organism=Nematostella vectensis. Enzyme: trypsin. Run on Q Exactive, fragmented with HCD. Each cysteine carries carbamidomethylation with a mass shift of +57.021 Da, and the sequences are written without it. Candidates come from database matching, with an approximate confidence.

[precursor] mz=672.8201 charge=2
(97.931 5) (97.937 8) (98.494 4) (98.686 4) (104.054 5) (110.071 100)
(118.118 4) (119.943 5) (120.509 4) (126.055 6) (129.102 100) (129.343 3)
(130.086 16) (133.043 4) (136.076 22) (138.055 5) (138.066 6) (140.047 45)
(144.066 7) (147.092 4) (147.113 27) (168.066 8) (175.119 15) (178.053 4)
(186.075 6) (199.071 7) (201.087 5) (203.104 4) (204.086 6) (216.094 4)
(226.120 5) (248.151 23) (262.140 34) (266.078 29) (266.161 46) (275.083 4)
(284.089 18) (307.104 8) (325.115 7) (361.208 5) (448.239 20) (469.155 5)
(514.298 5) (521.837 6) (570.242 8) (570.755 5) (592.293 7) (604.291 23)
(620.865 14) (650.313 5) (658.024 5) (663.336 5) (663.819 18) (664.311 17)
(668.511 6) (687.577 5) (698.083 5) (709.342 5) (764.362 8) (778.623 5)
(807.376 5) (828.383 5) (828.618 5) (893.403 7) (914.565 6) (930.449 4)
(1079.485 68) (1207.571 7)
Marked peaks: 104.054 is immonium M | 110.071 is immonium H | 129.102 is y(1)-H2O | 130.086 is y(1)-NH3 | 147.113 is y(1) | 248.151 is b(2)-H2O | 262.140 is y(2) | 266.161 is b(2) | 361.208 is y(3) | 448.239 is y(4) | 604.291 is y(10)++ | 650.313 is y(6) | 663.819 is precursor-H2O++ | 664.311 is precursor-NH3++ | 764.362 is y(7) | 893.403 is y(8) | 1079.485 is y(9) | 1207.571 is y(10)
Match: HKWENAMSVDK
ID confidence: high
Other contenders: -
PTMs: none
Matched intensity: 58%
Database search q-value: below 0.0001
Order not fixed by the main ion series: A6-M7